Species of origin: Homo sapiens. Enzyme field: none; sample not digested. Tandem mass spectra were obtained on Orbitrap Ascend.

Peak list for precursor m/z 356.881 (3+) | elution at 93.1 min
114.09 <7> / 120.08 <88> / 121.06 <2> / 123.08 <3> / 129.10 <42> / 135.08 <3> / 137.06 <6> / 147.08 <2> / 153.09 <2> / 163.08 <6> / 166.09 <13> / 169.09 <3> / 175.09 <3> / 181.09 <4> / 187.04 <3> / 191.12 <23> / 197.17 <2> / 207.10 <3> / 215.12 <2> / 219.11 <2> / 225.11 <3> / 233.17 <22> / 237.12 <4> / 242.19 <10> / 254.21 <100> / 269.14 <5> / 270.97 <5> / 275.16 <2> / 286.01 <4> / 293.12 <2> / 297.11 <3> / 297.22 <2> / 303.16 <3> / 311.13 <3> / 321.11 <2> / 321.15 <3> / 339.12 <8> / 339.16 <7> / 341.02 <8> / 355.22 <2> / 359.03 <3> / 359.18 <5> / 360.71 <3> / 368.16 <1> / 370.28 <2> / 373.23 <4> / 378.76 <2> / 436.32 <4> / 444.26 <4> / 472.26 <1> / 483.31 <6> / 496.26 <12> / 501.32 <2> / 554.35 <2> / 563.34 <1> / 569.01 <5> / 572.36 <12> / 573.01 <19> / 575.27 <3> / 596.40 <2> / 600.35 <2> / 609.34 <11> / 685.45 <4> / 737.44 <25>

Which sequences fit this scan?
AFIKIKMAF
Chance of being right: 99%
Also possible: -

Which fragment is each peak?
120.08 immonium F | 166.09 y1 | 191.12 a2 | 219.11 b2 | 237.12 y2 | 360.71 y6-NH3^2+ | 368.16 y3 | 370.28 internal KIK | 373.23 internal IKM | 444.26 internal IKMA | 496.26 y4 | 501.32 internal KIKM | 609.34 y5 | 737.44 y6

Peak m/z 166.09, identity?
Identity of m/z 166.09: y1 - the last residue (F), charge 1+.

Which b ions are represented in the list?
b2.

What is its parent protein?
Double-strand-break repair protein rad21 homolog (RAD21, O60216), residues 81 to 89.